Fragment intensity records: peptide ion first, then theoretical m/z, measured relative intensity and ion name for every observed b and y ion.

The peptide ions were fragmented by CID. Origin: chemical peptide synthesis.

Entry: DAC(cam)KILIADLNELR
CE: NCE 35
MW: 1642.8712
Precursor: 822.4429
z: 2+
288.203 <7> "y2"
347.102 <15> "b3"
475.197 <9> "b4"
531.289 <10> "y4"
588.281 <37> "b5"
644.373 <42> "y5"
649.396 <9> "y11²⁺"
701.365 <31> "b6"
729.411 <13> "y12²⁺"
759.400 <31> "y6"
764.929 <20> "y13²⁺"
814.449 <28> "b7"
830.437 <52> "y7"
885.486 <20> "b8"
943.521 <56> "y8"
1000.513 <15> "b9"
1056.605 <100> "y9"
1113.597 <5> "b10"
1169.689 <47> "y10"
1227.640 <2> "b11"
1297.784 <6> "y11"
1356.683 <5> "b12"
1469.767 <4> "b13"

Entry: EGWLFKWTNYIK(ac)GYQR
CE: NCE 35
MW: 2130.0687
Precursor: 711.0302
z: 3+
262.135 <1> "y4²⁺"
303.178 <4> "y2"
347.188 <7> "y5²⁺"
373.151 <5> "b3"
403.730 <7> "y6²⁺"
466.241 <11> "y3"
485.261 <10> "y7²⁺"
486.235 <6> "b4"
523.262 <82> "y4"
542.283 <7> "y8²⁺"
581.788 <6> "b9²⁺"
592.807 <3> "y9²⁺"
633.303 <11> "b5"
663.319 <24> "b10²⁺"
685.846 <3> "y10²⁺"
693.368 <100> "y5"
719.861 <3> "b11²⁺"
749.894 <13> "y11²⁺"
761.398 <4> "b6"
804.914 <43> "b12²⁺"
806.452 <29> "y6"
823.428 <40> "y12²⁺"
833.425 <6> "b13²⁺"
879.970 <27> "y13²⁺"
914.956 <4> "b14²⁺"
947.477 <2> "b7"
969.515 <6> "y7"
973.010 <5> "y14²⁺"
978.986 <14> "b15²⁺"
1001.520 <4> "y15²⁺"
1048.525 <4> "b8"
1083.558 <2> "y8"
1162.568 <5> "b9"
1325.631 <4> "b10"
1438.715 <5> "b11"

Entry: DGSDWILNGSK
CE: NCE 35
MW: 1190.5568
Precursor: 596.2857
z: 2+
234.145 <2> "y2"
260.088 <10> "b3"
291.166 <19> "y3"
375.115 <16> "b4"
405.209 <54> "y4"
409.232 <3> "y7²⁺"
466.745 <2> "y8²⁺"
510.261 <38> "y9²⁺"
518.293 <100> "y5"
538.772 <6> "y10²⁺"
561.194 <39> "b5"
631.377 <74> "y6"
674.278 <47> "b6"
787.362 <30> "b7"
817.457 <43> "y7"
901.405 <12> "b8"
932.484 <31> "y8"
958.427 <4> "b9"
1019.516 <6> "y9"
1045.458 <6> "b10"

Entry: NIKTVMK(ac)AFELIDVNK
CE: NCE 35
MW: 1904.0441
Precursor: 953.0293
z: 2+
356.229 <6> "b3"
360.224 <11> "y3"
457.277 <10> "b4"
464.768 <3> "b8²⁺"
475.251 <42> "y4"
524.787 <2> "y9²⁺"
538.302 <18> "b9²⁺"
556.345 <14> "b5"
588.335 <21> "y5"
602.823 <6> "b10²⁺"
609.840 <2> "y10²⁺"
659.365 <7> "b11²⁺"
675.360 <6> "y11²⁺"
687.386 <19> "b6"
701.419 <38> "y6"
715.907 <4> "b12²⁺"
724.895 <5> "y12²⁺"
773.421 <10> "b13²⁺"
775.418 <3> "y13²⁺"
822.955 <10> "b14²⁺"
830.462 <30> "y7"
839.466 <100> "y14²⁺"
857.491 <29> "b7"
879.977 <10> "b15²⁺"
896.008 <8> "y15²⁺"
928.528 <29> "b8"
977.530 <33> "y8"
1048.567 <60> "y9"
1075.597 <14> "b9"
1204.639 <28> "b10"
1218.673 <42> "y10"
1317.724 <23> "b11"
1349.713 <61> "y11"
1430.808 <31> "b12"
1448.782 <24> "y12"
1545.834 <23> "b13"
1549.829 <47> "y13"
1644.903 <13> "b14"
1677.924 <5> "y14"
1758.946 <2> "b15"

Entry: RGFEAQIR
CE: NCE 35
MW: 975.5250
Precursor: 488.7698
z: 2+
175.119 <56> "y1"
214.130 <4> "b2"
281.143 <3> "b5²⁺"
288.203 <9> "y2"
345.172 <5> "b6²⁺"
361.198 <17> "b3"
382.208 <5> "y6²⁺"
401.714 <1> "b7²⁺"
416.262 <7> "y3"
490.241 <7> "b4"
561.278 <33> "b5"
616.341 <15> "y5"
689.337 <100> "b6"
763.410 <27> "y6"
802.421 <63> "b7"
820.431 <81> "y7"

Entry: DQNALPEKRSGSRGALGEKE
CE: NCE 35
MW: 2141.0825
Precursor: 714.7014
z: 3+
244.093 <7> "b2"
276.155 <3> "y2"
323.674 <2> "y6²⁺"
358.136 <5> "b3"
429.173 <16> "b4"
430.235 <2> "y8²⁺"
462.219 <1> "y4"
542.257 <7> "b5"
623.829 <4> "y12²⁺"
639.310 <4> "b6"
687.876 <22> "y13²⁺"
703.362 <21> "y7"
752.397 <2> "y14²⁺"
784.400 <12> "b15²⁺"
800.924 <100> "y15²⁺"
840.942 <3> "b16²⁺"
857.466 <27> "y16²⁺"
859.463 <4> "y8"
869.453 <4> "b17²⁺"
892.984 <35> "y17²⁺"
933.974 <35> "b18²⁺"
946.495 <1> "y9"
950.006 <78> "y18²⁺"
998.022 <16> "b19²⁺"

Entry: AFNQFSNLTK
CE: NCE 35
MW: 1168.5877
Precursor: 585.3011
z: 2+
219.113 <18> "b2"
248.160 <21> "y2"
333.156 <10> "b3"
355.198 <2> "y6²⁺"
361.245 <11> "y3"
461.214 <26> "b4"
475.287 <26> "y4"
476.248 <100> "y8²⁺"
549.783 <14> "y9²⁺"
562.320 <76> "y5"
608.283 <23> "b5"
695.315 <9> "b6"
709.388 <93> "y6"
809.358 <3> "b7"
837.446 <32> "y7"
922.442 <13> "b8"
951.489 <68> "y8"
1023.489 <12> "b9"

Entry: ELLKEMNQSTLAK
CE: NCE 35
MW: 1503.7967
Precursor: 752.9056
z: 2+
243.134 <2> "b2"
331.234 <2> "y3"
356.218 <2> "b3"
432.282 <2> "y4"
484.313 <2> "b4"
493.752 <1> "b8²⁺"
511.253 <2> "y9²⁺"
519.314 <3> "y5"
575.300 <13> "y10²⁺"
587.792 <1> "b10²⁺"
613.356 <3> "b5"
631.842 <17> "y11²⁺"
644.334 <1> "b11²⁺"
647.372 <3> "y6"
679.853 <3> "b12²⁺"
688.384 <13> "y12²⁺"
744.396 <100> "b6"
761.415 <4> "y7"
858.439 <2> "b7"
892.456 <13> "y8"
1021.498 <24> "y9"
1073.530 <1> "b9"
1149.593 <5> "y10"
1174.577 <1> "b10"
1262.677 <2> "y11"
1287.661 <2> "b11"
1358.698 <2> "b12"

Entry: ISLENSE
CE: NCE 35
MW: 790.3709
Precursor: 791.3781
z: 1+
235.092 <5> "y2"
314.207 <12> "b3"
349.135 <31> "y3"
443.250 <66> "b4"
478.178 <38> "y4"
557.293 <67> "b5"
591.262 <100> "y5"
644.325 <64> "b6"
678.294 <12> "y6"

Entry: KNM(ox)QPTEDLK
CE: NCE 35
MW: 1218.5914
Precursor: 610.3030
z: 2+
243.145 <3> "b2"
260.197 <50> "y2"
375.224 <8> "y3"
390.181 <3> "b3"
415.716 <3> "y7²⁺"
480.708 <3> "b8²⁺"
489.234 <5> "y8²⁺"
504.266 <4> "y4"
518.239 <8> "b4"
537.250 <7> "b9²⁺"
546.255 <22> "y9²⁺"
702.367 <26> "y6"
716.340 <1> "b6"
830.425 <5> "y7"
845.382 <8> "b7"
960.409 <100> "b8"
977.461 <8> "y8"
1073.493 <17> "b9"
1091.504 <36> "y9"

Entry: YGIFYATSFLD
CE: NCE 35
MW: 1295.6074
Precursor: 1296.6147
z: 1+
653.314 <22> "y6"
715.345 <19> "b6"
816.377 <24> "y7"
903.425 <20> "b8"
963.446 <2> "y8"
1050.493 <64> "b9"
1076.530 <6> "y9"
1133.551 <3> "y10"
1163.577 <100> "b10"